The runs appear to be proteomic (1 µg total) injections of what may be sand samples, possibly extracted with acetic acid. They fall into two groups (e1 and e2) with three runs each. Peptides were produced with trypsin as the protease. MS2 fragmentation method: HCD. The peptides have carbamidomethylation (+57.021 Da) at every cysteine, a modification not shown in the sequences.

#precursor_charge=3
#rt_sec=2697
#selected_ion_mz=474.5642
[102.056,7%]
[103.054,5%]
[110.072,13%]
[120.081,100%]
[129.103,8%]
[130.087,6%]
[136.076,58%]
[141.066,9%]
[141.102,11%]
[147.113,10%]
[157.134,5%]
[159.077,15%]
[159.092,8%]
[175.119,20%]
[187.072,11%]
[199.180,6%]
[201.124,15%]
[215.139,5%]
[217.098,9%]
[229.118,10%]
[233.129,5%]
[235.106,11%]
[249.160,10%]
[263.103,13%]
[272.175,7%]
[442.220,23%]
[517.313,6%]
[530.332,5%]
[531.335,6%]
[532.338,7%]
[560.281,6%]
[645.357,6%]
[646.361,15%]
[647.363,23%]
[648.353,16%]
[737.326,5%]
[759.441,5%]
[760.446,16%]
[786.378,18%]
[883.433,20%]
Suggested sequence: FDLYPPEHFEK
Certainty: confident, 99%
Also possible: none in contention
Molecular formula: C69H92N14O19; Precursor error: +3.1 ppm; Neutral mass: 1420.671 Da; Stretches of unproven order: F1-D2, L3-Y4, P6-E7, H8-E10
Fragment assignments: imm F at 120.08 | imm Y at 136.08 | y(7)²⁺ at 442.22 | y(7) at 883.43 | y(6) at 786.38 | int DL-CO at 201.12 | b(2) at 263.10 | imm H at 110.07 | a(2) at 235.11 | int DL at 229.12 | y(1) at 147.11 | y(1)-H2O at 129.10 | imm E at 102.06 | y(1)-NH3 at 130.09 | y(4) at 560.28 | int PPEHFE at 737.33